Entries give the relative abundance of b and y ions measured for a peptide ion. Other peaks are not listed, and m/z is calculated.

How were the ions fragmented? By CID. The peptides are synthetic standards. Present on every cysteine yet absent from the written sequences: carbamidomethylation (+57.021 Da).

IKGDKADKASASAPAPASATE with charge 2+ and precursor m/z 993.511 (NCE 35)
299.21(1) b3
320.15(1) y3
407.18(1) y4
414.23(7) b4
478.21(2) y5
542.33(5) b5
543.30(2) b11++
575.27(76) y6
613.37(5) b6
646.30(4) y7
670.86(3) b14++
687.33(1) y15++
706.38(9) b15++
722.85(1) y16++
728.39(35) b7
743.36(83) y8
754.91(3) b16++
786.90(7) y17++
790.43(27) b17++
814.39(29) y9
833.94(18) b18++
844.41(5) y18++
856.49(16) b8
869.46(60) b19++
872.92(25) y19++
901.43(15) y10
919.98(63) b20++
927.53(19) b9
936.97(7) y20++
972.46(6) y11
1014.56(12) b10
1059.50(8) y12
1085.59(25) b11
1130.53(7) y13
1172.63(25) b12
1243.66(100) b13
1258.63(28) y14
1340.72(5) b14
1373.65(9) y15
1411.75(69) b15
1444.69(8) y16
1508.81(1) b16
1572.79(11) y17
1579.84(2) b17
1666.88(1) b18
1687.81(1) y18
1744.83(3) y19

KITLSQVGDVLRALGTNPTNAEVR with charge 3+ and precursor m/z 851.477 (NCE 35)
242.19(1) b2
272.18(1) b5++
274.19(3) y2
336.21(1) b6++
343.23(2) b3
345.18(1) y6++
393.71(1) y7++
403.23(1) y3
414.25(1) b8++
456.32(2) b4
474.27(2) y4
501.25(1) y9++
521.30(1) b10++
543.35(2) b5
577.84(1) b11++
586.31(2) y11++
588.31(2) y5
621.83(1) y12++
671.41(4) b6
689.36(2) y6
691.41(3) b13++
699.88(3) y13++
747.95(10) b14++
756.42(6) y14++
770.48(8) b7
776.46(7) b15++
786.41(18) y7
805.95(42) y15++
826.99(10) b16++
827.50(10) b8
863.47(5) y16++
884.01(10) b17++
891.98(22) y17++
900.45(5) y8
932.54(6) b18++
941.51(26) y18++
942.53(10) b9
1001.50(4) y9
1005.54(18) y19++
1040.08(5) b20++
1041.59(4) b10
1049.06(52) y20++
1058.52(12) y10
1075.60(2) b21++
1105.60(32) y21++
1140.12(15) b22++
1154.68(3) b11
1156.12(100) y22++
1171.61(2) y11
1189.66(19) b23++
1212.66(28) y23++
1242.64(3) y12
1310.78(1) b12
1381.82(1) b13
1398.74(1) y13
1494.90(1) b14
1511.83(1) y14
1551.92(1) b15
1610.90(1) y15
1652.97(1) b16
1725.92(1) y16
1767.01(1) b17
1782.95(1) y17

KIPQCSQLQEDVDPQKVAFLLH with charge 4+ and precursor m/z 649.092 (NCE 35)
234.15(1) b4++
242.19(10) b2
265.16(1) y4++
269.16(2) y2
276.51(1) y7+++
314.17(1) b5++
319.20(1) y8+++
339.24(1) b3
350.21(1) y6++
351.55(1) y9+++
357.68(2) b6++
382.24(2) y3
414.26(2) y7++
421.71(8) b7++
422.91(2) y11+++
467.30(4) b4
478.26(34) b8++
478.29(34) y8++
504.27(3) y13+++
526.82(34) y9++
529.31(14) y4
542.28(32) b9++
546.95(19) y14+++
584.33(17) y10++
584.65(17) y15+++
600.35(8) y5
606.81(23) b10++
627.33(7) b5
627.34(7) y16+++
632.32(9) b16+++
633.86(10) y11++
656.35(3) y17+++
664.32(4) b11++
665.34(7) b17+++
689.02(8) b18+++
691.38(26) y12++
699.42(3) y6
709.69(8) y18+++
713.85(3) b12++
714.36(8) b6
752.38(3) y19+++
755.90(100) y13++
771.37(14) b13++
775.74(2) b20+++
813.43(2) b21+++
819.89(64) b14++
819.93(64) y14++
822.42(3) y21+++
827.51(7) y7
842.42(22) b7
876.47(31) y15++
883.92(6) b15++
940.50(3) y16++
947.97(9) b16++
955.50(11) b8
955.57(11) y8
984.02(2) y17++
997.50(4) b17++
1033.02(1) b18++
1052.63(1) y9
1064.03(1) y18++
1083.56(2) b9
1106.56(1) b19++
1163.10(1) b20++
1167.65(1) y10
1176.59(1) y20++
1212.60(1) b10
1219.64(1) b21++
1266.72(1) y11
1327.63(1) b11
1426.70(1) b12
1541.73(1) b13

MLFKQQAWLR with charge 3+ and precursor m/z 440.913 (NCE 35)
144.61(1) y2++
175.12(2) y1
237.64(2) y3++
245.13(43) b2
273.16(1) y4++
288.20(6) y2
324.68(1) b5++
337.19(1) y5++
388.71(7) b6++
392.20(5) b3
401.22(3) y6++
465.27(12) y7++
474.28(26) y3
517.27(3) b8++
520.30(1) b4
545.32(10) y4
573.81(1) b9++
595.35(100) y9++
648.35(2) b5
673.38(3) y5
776.41(1) b6
801.44(5) y6
847.45(1) b7
929.53(1) y7
1033.53(1) b8

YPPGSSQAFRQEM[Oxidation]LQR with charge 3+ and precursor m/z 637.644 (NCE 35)
261.12(5) b2
282.15(1) y4++
303.18(1) y2
358.18(1) b3
415.20(1) b4
416.26(1) y3
488.75(1) y7++
502.23(1) b5
546.27(1) b10++
562.29(1) y8++
563.30(1) y4
589.26(1) b6
597.81(1) y9++
610.30(1) b11++
661.84(1) y10++
674.82(1) b12++
692.34(1) y5
705.35(1) y11++
717.32(1) b7
748.87(1) y12++
777.38(4) y13++
788.36(1) b8
804.88(1) b14++
820.40(1) y6
825.90(100) y14++
868.91(1) b15++
874.43(1) y15++
935.43(1) b9
976.50(1) y7
1091.53(1) b10
1194.60(1) y9
1348.63(1) b12
1496.73(1) y12

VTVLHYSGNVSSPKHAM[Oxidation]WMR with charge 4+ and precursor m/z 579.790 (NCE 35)
175.12(2) y1
201.12(10) b2
283.13(2) y6+++
300.19(2) b3
306.16(1) y2
320.14(2) y4++
325.83(1) y7+++
355.66(5) y5++
357.20(2) b6++
358.18(3) y8+++
387.19(5) y9+++
400.72(1) b7++
413.28(5) b4
416.20(4) y10+++
424.19(7) y6++
429.23(4) b8++
449.22(6) y11+++
486.25(12) b9++
487.24(11) y12+++
488.24(14) y7++
490.60(2) b14+++
492.24(5) y3
506.24(5) y13+++
535.25(5) y14+++
535.79(14) b10++
536.76(14) y8++
550.33(8) b5
589.61(7) y15+++
623.79(82) y10++
639.27(5) y4
671.00(3) b18+++
671.34(3) b13++
673.33(54) y11++
706.01(100) y18+++
710.31(5) y5
713.40(8) b6
714.68(4) b19+++
730.35(7) y12++
758.86(7) y13++
800.43(3) b7
802.38(9) y14++
803.92(7) b15++
839.44(6) b16++
847.37(5) y6
857.45(3) b8
883.91(12) y15++
952.44(2) y16++
971.49(13) b9
975.47(2) y7
1008.98(1) y17++
1058.51(1) y18++
1070.56(1) b10
1071.52(1) b19++
1072.52(1) y8
1109.04(1) y19++

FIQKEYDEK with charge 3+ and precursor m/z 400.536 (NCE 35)
147.11(1) y1
196.09(1) y3++
259.16(2) b4++
261.16(23) b2
276.16(31) y2
277.63(4) y4++
323.68(5) b5++
342.15(1) y5++
389.22(4) b3
391.18(8) y3
405.21(1) b6++
406.20(2) y6++
462.73(49) b7++
470.22(100) y7++
517.31(1) b4
526.77(37) y8++
527.25(37) b8++
554.25(6) y4
646.36(5) b5
683.29(3) y5
809.42(1) b6
811.38(1) y6
924.45(1) b7
939.44(1) y7

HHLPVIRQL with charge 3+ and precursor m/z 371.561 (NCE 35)
132.10(6) y1
138.07(1) b2++
194.61(4) b3++
243.13(61) b4++
260.16(1) y2
265.18(16) y4++
275.13(18) b2
292.67(49) b5++
314.71(3) y5++
349.21(9) b6++
363.24(65) y6++
388.21(48) b3
416.26(29) y3
419.78(8) y7++
427.26(5) b7++
485.26(3) b4
488.31(1) y8++
491.29(35) b8++
529.35(100) y4
584.33(20) b5
628.41(13) y5
697.41(1) b6
725.47(5) y6
838.55(1) y7
853.52(1) b7

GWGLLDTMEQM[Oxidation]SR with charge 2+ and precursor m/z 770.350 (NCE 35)
244.11(4) b2
262.15(5) y2
301.13(14) b3
399.17(3) y6++
409.19(10) y3
414.21(17) b4
449.69(1) y7++
507.20(1) y8++
527.30(25) b5
537.24(28) y4
563.75(5) y9++
620.29(6) y10++
642.32(15) b6
648.80(28) y11++
666.29(50) y5
741.84(8) y12++
743.37(16) b7
797.33(50) y6
874.41(16) b8
898.38(49) y7
1003.46(15) b9
1013.40(100) y8
1126.49(73) y9
1131.51(9) b10
1239.57(5) y10
1278.55(9) b11
1296.59(11) y11
1365.58(4) b12

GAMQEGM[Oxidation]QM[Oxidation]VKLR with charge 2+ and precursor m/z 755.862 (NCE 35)
260.11(2) b3
288.20(5) y2
388.16(1) b4
416.30(8) y3
469.25(1) y7++
497.76(2) y8++
515.37(4) y4
517.21(3) b5
562.28(4) y9++
574.23(1) b6
612.26(1) b11++
626.31(5) y10++
662.40(3) y5
691.83(100) y11++
721.26(3) b7
727.35(3) y12++
790.46(4) y6
849.32(1) b8
937.50(3) y7
994.52(17) y8
996.36(2) b9
1095.43(4) b10
1123.56(8) y9
1223.52(2) b11
1251.62(1) y10
1336.61(5) b12
1382.66(1) y11

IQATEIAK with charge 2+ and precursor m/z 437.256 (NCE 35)
147.11(2) y1
218.15(4) y2
242.15(31) b2
281.17(1) y5++
313.19(6) b3
316.68(1) y6++
331.23(3) y3
380.71(8) y7++
414.23(3) b4
460.28(2) y4
543.28(1) b5
561.32(11) y5
632.36(100) y6
656.36(1) b6
727.40(2) b7
760.42(9) y7

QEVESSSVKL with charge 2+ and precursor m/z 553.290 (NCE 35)
258.11(17) b2
260.20(72) y2
357.18(18) b3
359.27(20) y3
375.21(4) y7++
424.74(36) y8++
446.30(67) y4
486.22(6) b4
487.74(61) b9++
489.26(31) y9++
533.33(44) y5
573.25(4) b5
620.36(100) y6
660.28(7) b6
747.32(7) b7
749.40(71) y7
846.38(31) b8
848.47(49) y8
974.48(7) b9
977.51(5) y9

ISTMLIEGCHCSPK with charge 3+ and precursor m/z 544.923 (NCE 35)
201.12(10) b2
244.17(2) y2
246.12(1) y4++
302.17(2) b3
331.20(1) y3
423.17(11) y7++
433.21(3) b4
487.69(5) y8++
600.78(34) y10++
628.29(1) y5
651.79(1) b11++
659.38(2) b6
666.30(33) y11++
716.82(100) y12++
743.83(1) b13++
760.34(67) y13++
788.32(2) y6
788.42(2) b7
845.34(3) y7
845.44(3) b8
974.38(1) y8
1087.47(1) y9
1200.55(1) y10

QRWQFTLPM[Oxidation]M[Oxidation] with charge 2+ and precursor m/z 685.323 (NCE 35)
285.17(2) b2
313.09(3) y2
410.14(100) y3
424.21(1) b6++
471.25(1) b3
480.76(1) b7++
523.23(15) y4
529.28(1) b8++
599.30(7) b4
602.80(4) b9++
621.29(1) y9++
624.27(5) y5
746.37(10) b5
771.34(5) y6
847.42(12) b6
899.40(1) y7
960.51(96) b7
1057.56(1) b8
1085.48(3) y8
1204.59(2) b9